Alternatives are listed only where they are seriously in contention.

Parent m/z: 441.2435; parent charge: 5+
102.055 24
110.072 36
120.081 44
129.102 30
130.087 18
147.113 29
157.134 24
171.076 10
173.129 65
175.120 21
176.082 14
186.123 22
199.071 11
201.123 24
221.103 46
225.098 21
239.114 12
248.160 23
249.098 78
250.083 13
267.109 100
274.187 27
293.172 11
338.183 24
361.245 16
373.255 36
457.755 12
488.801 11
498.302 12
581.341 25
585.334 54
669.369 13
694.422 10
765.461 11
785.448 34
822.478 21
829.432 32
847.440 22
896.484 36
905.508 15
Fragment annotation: [(147.11, "y1"), (248.16, "y2"), (361.25, "y3"), (498.30, "y4"), (585.33, "y5"), (293.17, "y5^2"), (785.45, "y7"), (457.76, "y8^2"), (267.11, "b2"), (847.44, "b7"), (129.10, "y1-18"), (130.09, "y1-17"), (896.48, "y8-18"), (669.37, "y13-18^2"), (249.10, "b2-18"), (829.43, "b7-18"), (102.06, "a1"), (239.11, "a2"), (173.13, "internal-TV-28"), (201.12, "internal-TV"), (225.10, "internal-SH"), (338.18, "internal-ISH"), (581.34, "internal-PVRID"), (694.42, "internal-PVRIDI"), (110.07, "imm(H)")]
Assignment: EHPVRIDIAGTVESISHITK
How sure: fairly confident
Molecular formula: C96H160N28O31
Mass error: +0.3 ppm
Backbone bonds with an ion: 9 of 19
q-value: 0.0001
From protein: Uncharacterized zinc protease YmfH (ymfH, O31766)
Taxon: Bacillus subtilis
Precursor neutral mass: 2201.181 Da

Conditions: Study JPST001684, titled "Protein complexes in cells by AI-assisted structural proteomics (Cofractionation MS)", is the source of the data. The sample derives from Bacillus subtilis subsp. subtilis str. 168. Sample conditions: strain: 168. The digestion used trypsin. Data were collected on Q Exactive.